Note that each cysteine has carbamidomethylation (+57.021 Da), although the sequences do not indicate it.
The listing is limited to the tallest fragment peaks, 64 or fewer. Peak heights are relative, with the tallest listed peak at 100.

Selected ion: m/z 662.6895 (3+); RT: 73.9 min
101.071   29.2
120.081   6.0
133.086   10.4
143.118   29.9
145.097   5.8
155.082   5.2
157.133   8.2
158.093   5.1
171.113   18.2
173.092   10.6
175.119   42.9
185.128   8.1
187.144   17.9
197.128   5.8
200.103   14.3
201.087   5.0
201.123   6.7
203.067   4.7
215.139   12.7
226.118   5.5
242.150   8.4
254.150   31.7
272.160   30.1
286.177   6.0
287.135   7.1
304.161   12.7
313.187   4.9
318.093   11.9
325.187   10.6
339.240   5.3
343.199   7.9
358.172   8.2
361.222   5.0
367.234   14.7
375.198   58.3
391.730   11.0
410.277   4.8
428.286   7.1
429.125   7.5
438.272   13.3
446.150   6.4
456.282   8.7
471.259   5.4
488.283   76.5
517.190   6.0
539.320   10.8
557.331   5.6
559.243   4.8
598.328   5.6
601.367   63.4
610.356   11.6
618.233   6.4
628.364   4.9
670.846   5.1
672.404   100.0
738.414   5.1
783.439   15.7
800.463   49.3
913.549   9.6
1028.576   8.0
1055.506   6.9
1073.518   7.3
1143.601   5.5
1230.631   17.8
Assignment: GLTLATAQSDDLQALLAER 0.99
Monoisotopic mass: 1985.0429 Da; Error: +1.9 ppm; Cleavages seen: 16 of 18
Marked peaks: 101.071 -> immonium Q; 143.118 -> a2+; 145.097 -> internal-AT-CO; 155.082 -> internal-AT-H2O; 157.133 -> internal-LA-CO; 158.093 -> y1-NH3+; 171.113 -> b2+; 173.092 -> internal-AT; 175.119 -> y1+; 185.128 -> internal-LA; 187.144 -> internal-LT-CO; 197.128 -> internal-LT-H2O; 200.103 -> internal-AQ; 201.087 -> internal-AE; 203.067 -> internal-SD; 215.139 -> internal-LT; 242.150 -> internal-LQ; 254.150 -> b3-H2O+; 272.160 -> b3+; 286.177 -> internal-TLA; 287.135 -> y2-NH3+; 304.161 -> y2+; 313.187 -> internal-LQA; 318.093 -> internal-SDD; 358.172 -> y3-NH3+; 367.234 -> b4-H2O+; 375.198 -> y3+; 391.730 -> y7-H2O++; 428.286 -> a5+; 438.272 -> b5-H2O+; 446.150 -> internal-QSDD; 456.282 -> b5+; 471.259 -> y4-NH3+; 488.283 -> y4+; 539.320 -> b6-H2O+; 557.331 -> b6+; 601.367 -> y5+; 610.356 -> b7-H2O+; 628.364 -> b7+; 670.846 -> y12-H2O++; 672.404 -> y6+; 738.414 -> b8-H2O+; 783.439 -> y7-NH3+; 800.463 -> y7+; 913.549 -> y8+; 1028.576 -> y9+; 1055.506 -> b11-H2O+; 1073.518 -> b11+; 1143.601 -> y10+; 1230.631 -> y11+

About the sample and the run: The proteins had been digested by trypsin. Instrument used: Q Exactive HF. Fragmentation used: HCD.